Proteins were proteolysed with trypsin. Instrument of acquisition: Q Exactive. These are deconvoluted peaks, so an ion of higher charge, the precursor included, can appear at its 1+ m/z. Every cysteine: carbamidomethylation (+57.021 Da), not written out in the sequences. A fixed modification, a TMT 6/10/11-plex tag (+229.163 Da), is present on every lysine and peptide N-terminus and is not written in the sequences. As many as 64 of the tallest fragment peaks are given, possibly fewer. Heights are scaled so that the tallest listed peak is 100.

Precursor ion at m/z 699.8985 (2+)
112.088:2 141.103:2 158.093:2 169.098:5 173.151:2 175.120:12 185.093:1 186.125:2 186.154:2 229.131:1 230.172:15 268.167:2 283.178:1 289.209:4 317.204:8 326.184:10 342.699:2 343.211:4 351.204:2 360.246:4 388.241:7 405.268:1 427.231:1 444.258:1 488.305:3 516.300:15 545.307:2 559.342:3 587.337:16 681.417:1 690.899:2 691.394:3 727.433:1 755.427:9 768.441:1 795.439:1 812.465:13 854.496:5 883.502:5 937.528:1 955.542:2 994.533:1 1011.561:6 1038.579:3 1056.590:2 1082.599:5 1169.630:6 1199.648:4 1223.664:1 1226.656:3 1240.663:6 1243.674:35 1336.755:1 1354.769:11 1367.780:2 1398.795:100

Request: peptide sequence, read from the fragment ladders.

The precursor's neutral mass is 1397.782 Da, given m/z 699.8985 and charge 2+.

y ions read from the C-terminal end; the starting point is water plus a proton (19.018):
y1 175.120: +156.102 = R
y3 343.211: +168.091 = perhaps A + P (order unknown)
y4 444.258: +101.047 = T
y5 545.307: +101.049 = T
y? 812.465: +267.158 = a gap, not read here
y? 883.502: +71.037 = A
y? 1011.561: +128.059 = Q
y? 1082.599: +71.038 = A
Going from the last y ion to the whole peptide (MH+): 316.19 = S with the terminal +229.16

b series, reading in from the N-terminus, initial value a proton (1.007):
b1 317.204: +316.197 = S with the terminal +229.16
b2 388.241: +71.037 = A
b3 516.300: +128.059 = Q
b4 587.337: +71.037 = A
b6 755.427: +168.090 = perhaps A + P (order unknown)
b7 854.496: +99.069 = V
b8 955.542: +101.046 = T
b9 1056.590: +101.048 = T
Step from the final b ion to the whole peptide (MH+ - H2O): 324.19 = a gap, not read here

Putting the steps together: SAQA[168.090]VTT[168.091]R. This is not a full sequence.

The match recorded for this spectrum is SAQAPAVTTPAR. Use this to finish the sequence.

- PA: calculated 168.090, observed 168.090
- PA: calculated 168.090, observed 168.091
Total: 1397.783 Da calculated, 1397.782 Da from the precursor.

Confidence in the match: firm
Fragment matches: 112.088 imm(R-NH3), 141.103 int. AP-CO, 158.093 y1-NH3, 169.098 int. AP, 175.120 y1, 229.131 y2-NH3, 230.172 whole tag, 268.167 int. PAV, 289.209 a1, 317.204 b1, 326.184 y3-NH3, 343.211 y3, 360.246 a2, 388.241 b2, 427.231 y4-NH3, 444.258 y4, 488.305 a3, 516.300 b3, 545.307 y5, 559.342 a4, 587.337 b4, 690.899 prec-H2O++, 691.394 prec-NH3++, 727.433 a6, 755.427 b6, 795.439 y8-NH3, 812.465 y8, 854.496 b7, 883.502 y9, 937.528 b8-H2O, 955.542 b8, 994.533 y10-NH3, 1011.561 y10, 1038.579 b9-H2O, 1056.590 b9, 1082.599 y11, 1398.795 prec